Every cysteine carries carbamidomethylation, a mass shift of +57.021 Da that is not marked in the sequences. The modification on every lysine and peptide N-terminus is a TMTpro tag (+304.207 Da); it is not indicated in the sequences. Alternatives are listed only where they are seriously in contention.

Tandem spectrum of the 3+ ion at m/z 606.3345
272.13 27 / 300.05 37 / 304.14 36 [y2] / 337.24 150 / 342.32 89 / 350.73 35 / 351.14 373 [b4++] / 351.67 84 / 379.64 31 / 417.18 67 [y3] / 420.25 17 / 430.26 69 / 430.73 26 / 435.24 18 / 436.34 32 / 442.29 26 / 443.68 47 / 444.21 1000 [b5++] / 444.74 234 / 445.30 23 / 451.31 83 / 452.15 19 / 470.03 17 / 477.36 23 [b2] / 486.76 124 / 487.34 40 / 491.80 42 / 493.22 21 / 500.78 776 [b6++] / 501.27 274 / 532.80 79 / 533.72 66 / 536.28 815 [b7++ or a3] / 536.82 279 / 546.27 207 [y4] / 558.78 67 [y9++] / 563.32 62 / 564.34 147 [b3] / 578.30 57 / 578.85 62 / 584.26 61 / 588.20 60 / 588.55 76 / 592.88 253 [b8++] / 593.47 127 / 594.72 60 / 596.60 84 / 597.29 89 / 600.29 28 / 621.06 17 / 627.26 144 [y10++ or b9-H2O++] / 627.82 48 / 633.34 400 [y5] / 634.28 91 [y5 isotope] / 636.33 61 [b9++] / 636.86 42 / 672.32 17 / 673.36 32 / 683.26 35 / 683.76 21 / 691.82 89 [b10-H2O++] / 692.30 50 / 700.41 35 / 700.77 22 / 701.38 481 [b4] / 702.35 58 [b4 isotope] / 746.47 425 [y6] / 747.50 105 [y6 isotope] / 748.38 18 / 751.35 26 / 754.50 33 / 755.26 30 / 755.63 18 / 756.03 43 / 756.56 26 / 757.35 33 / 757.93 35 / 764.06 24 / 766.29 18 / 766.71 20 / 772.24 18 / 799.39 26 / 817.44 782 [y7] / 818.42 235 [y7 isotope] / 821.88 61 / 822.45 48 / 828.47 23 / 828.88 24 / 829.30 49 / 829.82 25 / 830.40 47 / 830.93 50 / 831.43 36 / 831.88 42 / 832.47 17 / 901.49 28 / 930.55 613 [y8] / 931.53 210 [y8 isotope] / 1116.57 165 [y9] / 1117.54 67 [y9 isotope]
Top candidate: ATSHWLALSELER (almost certain, 99%)
Modified residues: only the fixed ones | Formula: C75[13C]7H130N20[15N]2O24 | Calculated mass: 1815.9804 Da | From protein: ThiJ/PfpI family protein (KY5_7117, A0A291QL09) | Position in protein: 117-129 | Protein's organism: Streptomyces formicae | Stretches of unproven order: A1-T2, E12-R13

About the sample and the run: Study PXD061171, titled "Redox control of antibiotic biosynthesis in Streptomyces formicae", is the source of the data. Species of origin: Streptomyces formicae. Sample details: material: whole-cell biomass; medium: SFM agar; time: 5 days growth. The protease here was trypsin. Which instrument and fragmentation? Orbitrap Eclipse and CID. Fragment masses are of low resolution, good to about 0.5 m/z.